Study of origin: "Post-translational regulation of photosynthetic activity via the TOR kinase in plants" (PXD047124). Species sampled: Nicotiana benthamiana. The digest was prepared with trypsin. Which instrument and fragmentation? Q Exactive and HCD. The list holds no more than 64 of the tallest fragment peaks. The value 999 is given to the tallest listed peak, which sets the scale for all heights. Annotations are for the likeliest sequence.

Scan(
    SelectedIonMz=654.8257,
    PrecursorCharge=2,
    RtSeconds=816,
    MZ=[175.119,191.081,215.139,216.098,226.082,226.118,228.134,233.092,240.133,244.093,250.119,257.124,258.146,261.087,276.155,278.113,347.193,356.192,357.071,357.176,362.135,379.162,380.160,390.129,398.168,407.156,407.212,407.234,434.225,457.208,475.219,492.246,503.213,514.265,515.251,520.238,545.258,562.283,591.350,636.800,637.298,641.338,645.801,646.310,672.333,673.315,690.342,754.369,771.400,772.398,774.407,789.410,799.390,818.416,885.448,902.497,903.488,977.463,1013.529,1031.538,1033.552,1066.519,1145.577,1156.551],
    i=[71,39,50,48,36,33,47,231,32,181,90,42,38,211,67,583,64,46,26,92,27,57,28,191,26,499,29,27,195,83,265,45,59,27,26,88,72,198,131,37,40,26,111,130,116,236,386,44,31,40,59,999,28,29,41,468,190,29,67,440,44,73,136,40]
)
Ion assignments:
int QS: 216.098
int NE-H2O: 226.082
int VQ: 228.134
int NE: 244.093
a2: 250.119
int QQ: 257.124
y2-H2O: 258.146
b2-NH3: 261.087
y2: 276.155
b2: 278.113
y3: 347.193
int VQQ: 356.192
int NEI: 357.176
a3: 379.162
b3-NH3: 390.129
b3: 407.156
y4: 434.225
a4: 492.246
b4-NH3: 503.213
b4: 520.238
y5-NH3: 545.258
y5: 562.283
precursor-NH3^2+: 646.310
y6-H2O: 672.333
y6-NH3: 673.315
y6: 690.342
y7-H2O: 771.400
y7: 789.410
y8: 902.497
y9-H2O: 1013.529
y9: 1031.538
y10: 1145.577
Possible identities:
1) YNEIVQQSAEK [very strong]
Molecular formula: C56H89N15O21 | Calculated mass: 1307.6357 Da | Bonds covered: 9 of 10 | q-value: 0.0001 | Neutral mass: 1307.637 Da